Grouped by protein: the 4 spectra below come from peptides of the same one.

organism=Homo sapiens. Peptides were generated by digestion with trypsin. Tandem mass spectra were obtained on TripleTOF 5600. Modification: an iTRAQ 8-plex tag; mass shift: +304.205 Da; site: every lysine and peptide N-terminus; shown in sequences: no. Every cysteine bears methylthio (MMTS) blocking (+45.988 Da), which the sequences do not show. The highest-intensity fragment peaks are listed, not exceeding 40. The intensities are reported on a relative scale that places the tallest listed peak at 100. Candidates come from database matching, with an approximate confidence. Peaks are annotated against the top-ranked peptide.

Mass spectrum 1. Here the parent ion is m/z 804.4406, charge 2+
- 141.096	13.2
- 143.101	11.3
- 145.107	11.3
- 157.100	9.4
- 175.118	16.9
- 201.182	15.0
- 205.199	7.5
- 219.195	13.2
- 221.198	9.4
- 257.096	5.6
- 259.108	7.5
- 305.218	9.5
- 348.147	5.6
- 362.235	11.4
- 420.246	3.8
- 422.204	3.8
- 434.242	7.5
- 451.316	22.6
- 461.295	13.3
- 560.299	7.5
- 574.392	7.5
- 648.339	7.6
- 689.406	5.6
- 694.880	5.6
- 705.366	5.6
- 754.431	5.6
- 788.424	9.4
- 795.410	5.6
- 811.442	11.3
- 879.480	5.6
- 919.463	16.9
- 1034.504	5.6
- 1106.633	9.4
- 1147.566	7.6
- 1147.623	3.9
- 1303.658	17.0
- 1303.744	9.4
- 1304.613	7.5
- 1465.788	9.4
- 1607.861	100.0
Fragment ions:
175.118: y1+
788.424: y7+
919.463: y8+
1034.504: y9+
1147.566: y10+
362.235: b1+
461.295: b2+
574.392: b3+
689.406: b4+
1607.861: prec+
Best candidate: GVIDMGNSLIER 0.99

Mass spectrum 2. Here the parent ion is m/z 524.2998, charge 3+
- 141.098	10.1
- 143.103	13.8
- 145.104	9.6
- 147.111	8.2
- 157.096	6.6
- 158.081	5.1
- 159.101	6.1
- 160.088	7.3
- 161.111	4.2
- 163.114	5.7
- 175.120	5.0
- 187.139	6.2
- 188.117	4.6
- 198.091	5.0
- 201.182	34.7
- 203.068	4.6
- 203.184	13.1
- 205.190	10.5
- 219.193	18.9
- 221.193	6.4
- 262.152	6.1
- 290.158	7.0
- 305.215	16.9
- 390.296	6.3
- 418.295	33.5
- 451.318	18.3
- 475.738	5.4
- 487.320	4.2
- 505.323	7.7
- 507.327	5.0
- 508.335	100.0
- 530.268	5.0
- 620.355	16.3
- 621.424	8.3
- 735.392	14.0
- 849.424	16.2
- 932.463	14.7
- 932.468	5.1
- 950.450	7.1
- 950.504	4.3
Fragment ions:
451.318: y1+
508.335: y2+
621.424: y3+
418.295: b1+
505.323: b2+
620.355: b3+
735.392: b4+
849.424: b5+
487.320: b2-H2O+
932.463: b6-H2O+
390.296: a1+
Best candidate: LSDDNTIGK 0.99

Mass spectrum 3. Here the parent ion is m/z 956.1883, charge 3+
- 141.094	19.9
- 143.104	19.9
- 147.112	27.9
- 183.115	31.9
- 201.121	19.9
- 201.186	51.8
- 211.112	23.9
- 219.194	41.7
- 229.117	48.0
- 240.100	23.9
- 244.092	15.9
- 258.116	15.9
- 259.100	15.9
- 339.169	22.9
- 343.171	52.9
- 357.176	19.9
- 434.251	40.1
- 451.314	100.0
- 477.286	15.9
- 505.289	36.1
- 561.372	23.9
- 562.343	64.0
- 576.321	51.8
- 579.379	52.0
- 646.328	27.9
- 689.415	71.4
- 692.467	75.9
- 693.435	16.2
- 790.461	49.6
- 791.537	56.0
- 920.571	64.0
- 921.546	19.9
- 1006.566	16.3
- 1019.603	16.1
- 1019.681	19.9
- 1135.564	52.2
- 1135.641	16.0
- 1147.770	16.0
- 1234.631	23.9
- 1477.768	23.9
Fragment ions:
451.314: y1+
579.379: y2+
692.467: y3+
791.537: y4+
920.571: y5+
434.251: b1+
505.289: b2+
576.321: b3+
689.415: b4+
790.461: b5+
1135.564: b8+
1234.631: b9+
562.343: y2-NH3+
201.121: internal EV-CO
229.117: internal EV
244.092: internal GAD
357.176: internal EQV
Best candidate: EAALTSEEVGADLEQVEVLQK 0.99

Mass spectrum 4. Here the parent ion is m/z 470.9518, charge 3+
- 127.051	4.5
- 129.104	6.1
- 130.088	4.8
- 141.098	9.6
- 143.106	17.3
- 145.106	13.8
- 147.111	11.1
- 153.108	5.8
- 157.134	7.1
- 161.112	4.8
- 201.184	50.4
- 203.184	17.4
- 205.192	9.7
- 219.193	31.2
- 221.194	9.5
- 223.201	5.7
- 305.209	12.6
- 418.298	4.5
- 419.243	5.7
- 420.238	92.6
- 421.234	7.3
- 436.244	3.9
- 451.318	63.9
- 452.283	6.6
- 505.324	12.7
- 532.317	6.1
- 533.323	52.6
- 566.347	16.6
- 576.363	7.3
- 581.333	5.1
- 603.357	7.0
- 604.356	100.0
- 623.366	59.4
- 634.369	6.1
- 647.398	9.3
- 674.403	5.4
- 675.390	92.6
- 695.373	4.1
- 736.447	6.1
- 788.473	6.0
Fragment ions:
451.318: y1+
566.347: y2+
623.366: y3+
736.447: y4+
420.238: b1+
533.323: b2+
604.356: b3+
675.390: b4+
788.473: b5+
505.324: a2+
576.363: a3+
647.398: a4+
305.209: cleaved tag
Best candidate: DLAALGDK 0.99

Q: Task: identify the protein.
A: Spectrin alpha chain, non-erythrocytic 1 (SPTAN1, Q13813).